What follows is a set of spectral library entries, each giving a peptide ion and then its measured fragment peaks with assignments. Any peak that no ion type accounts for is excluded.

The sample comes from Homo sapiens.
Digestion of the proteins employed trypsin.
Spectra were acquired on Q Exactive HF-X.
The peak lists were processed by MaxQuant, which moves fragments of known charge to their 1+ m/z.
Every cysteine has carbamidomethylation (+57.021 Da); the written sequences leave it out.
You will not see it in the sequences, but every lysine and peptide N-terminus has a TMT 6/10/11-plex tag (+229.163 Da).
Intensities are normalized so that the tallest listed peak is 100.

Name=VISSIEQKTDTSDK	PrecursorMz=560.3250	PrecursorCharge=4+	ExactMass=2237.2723
#mass;int;assignment
101.071;6;Q immonium
102.055;13;E immonium
230.171;100;intact tag
301.244;6;a1
329.240;16;b1
376.276;61;y1
442.323;10;b2
491.304;12;y2
511.345;7;b3-H2O
529.356;15;b3
574.342;4;internal KTD
578.336;12;y3
598.378;22;b4-H2O
679.383;11;y4
682.384;4;y8-NH3++
701.478;3;a5
711.462;3;b5-H2O
729.473;7;b5
794.409;3;y5
858.514;6;b6
895.459;4;y6
1252.716;9;y7
1343.830;3;b8
1380.773;5;y8
1491.807;4;y9-H2O
1509.822;5;y9
END
P(correct): 0.99

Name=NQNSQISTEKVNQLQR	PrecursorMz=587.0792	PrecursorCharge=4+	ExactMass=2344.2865
#mass;int;assignment
101.071;10;Q immonium
102.055;2;E immonium
112.087;3;R-NH3 immonium
158.093;4;y1-NH3
175.119;24;y1
198.088;2;internal SQ-H2O
202.083;2;internal NS
214.156;3;internal QI-CO
216.098;5;internal SQ
230.171;48;intact tag
242.150;2;internal QI
243.110;3;internal QN
286.152;6;y2-NH3
303.178;5;y2
316.219;4;a1
344.214;27;b1
416.263;3;y3
444.278;10;a2
455.247;3;b2-NH3
472.273;48;b2
487.309;4;internal EK
544.322;4;y4
558.321;4;y12+++
569.289;8;b3-NH3
645.354;6;a4
655.338;29;b4-H2O
656.321;3;b4-NH3
658.364;10;y5
673.348;36;b4
675.390;6;internal STEK
757.435;7;y6
784.380;8;b5-NH3
801.409;28;b5
1114.693;15;y7
1243.735;14;y8
1326.766;4;y9-H2O
1344.784;25;y9
1414.797;8;y10-NH3
1431.816;100;y10
1527.885;3;y11-NH3
1544.902;41;y11
1655.933;10;y12-NH3
1672.961;6;y12
END
P(correct): 0.99